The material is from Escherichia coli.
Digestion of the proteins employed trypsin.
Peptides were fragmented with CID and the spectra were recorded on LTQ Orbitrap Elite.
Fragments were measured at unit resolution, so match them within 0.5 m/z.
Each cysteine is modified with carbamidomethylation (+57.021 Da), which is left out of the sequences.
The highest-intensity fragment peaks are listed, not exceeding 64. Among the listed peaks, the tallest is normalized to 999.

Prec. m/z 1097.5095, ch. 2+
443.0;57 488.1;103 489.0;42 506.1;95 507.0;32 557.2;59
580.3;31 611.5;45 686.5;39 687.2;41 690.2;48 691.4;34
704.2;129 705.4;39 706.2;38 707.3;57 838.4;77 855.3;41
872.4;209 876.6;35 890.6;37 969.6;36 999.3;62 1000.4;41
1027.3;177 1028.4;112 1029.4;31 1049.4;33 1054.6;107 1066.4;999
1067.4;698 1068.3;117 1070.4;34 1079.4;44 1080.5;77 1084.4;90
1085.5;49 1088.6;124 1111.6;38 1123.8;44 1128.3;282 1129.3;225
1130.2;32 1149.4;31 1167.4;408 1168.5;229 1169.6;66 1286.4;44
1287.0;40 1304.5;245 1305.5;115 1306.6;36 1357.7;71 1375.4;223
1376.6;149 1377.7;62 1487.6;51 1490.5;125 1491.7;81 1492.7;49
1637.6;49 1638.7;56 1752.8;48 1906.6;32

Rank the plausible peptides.
  (ac)-SAIENFDAHTPMMQQYLR - 99%

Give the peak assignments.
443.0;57 [b4] 488.1;103 [?] 489.0;42 [?] 506.1;95 [?] 507.0;32 [?] 557.2;59 [b5]
580.3;31 [?] 611.5;45 [?] 686.5;39 [?] 687.2;41 [b6-17] 690.2;48 [y5-17] 691.4;34 [?]
704.2;129 [b6] 705.4;39 [b6 M+1] 706.2;38 [?] 707.3;57 [y5] 838.4;77 [y6] 855.3;41 [?]
872.4;209 [b15^2+ or b8-18] 876.6;35 [?] 890.6;37 [?] 969.6;36 [?] 999.3;62 [a9] 1000.4;41 [?]
1027.3;177 [b9] 1028.4;112 [b9 M+1] 1029.4;31 [?] 1049.4;33 [y8-17] 1054.6;107 [?] 1066.4;999 [y8]
1067.4;698 [y8 M+1] 1068.3;117 [?] 1070.4;34 [?] 1079.4;44 [?] 1080.5;77 [?] 1084.4;90 [?]
1085.5;49 [?] 1088.6;124 [prec-18^2+] 1111.6;38 [?] 1123.8;44 [?] 1128.3;282 [b10] 1129.3;225 [b10 M+1]
1130.2;32 [?] 1149.4;31 [y9-18] 1167.4;408 [y9] 1168.5;229 [y9 M+1] 1169.6;66 [?] 1286.4;44 [y10-18]
1287.0;40 [?] 1304.5;245 [y10] 1305.5;115 [y10 M+1] 1306.6;36 [?] 1357.7;71 [?] 1375.4;223 [y11]
1376.6;149 [y11 M+1] 1377.7;62 [?] 1487.6;51 [b13] 1490.5;125 [y12] 1491.7;81 [y12 M+1] 1492.7;49 [?]
1637.6;49 [y13] 1638.7;56 [y13 M+1] 1752.8;48 [?] 1906.6;32 [b16]

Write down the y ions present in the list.
y5, y6, y8, y9, y10, y11, y12 and y13.

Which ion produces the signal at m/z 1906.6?
The peak at m/z 1906.6 is b16: the first 16 residues (SAIENFDAHTPMMQQY), charge 1+.

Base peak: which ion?
Peak at m/z 1066.4, assigned y8: the last 8 residues (PMMQQYLR), charge 1+.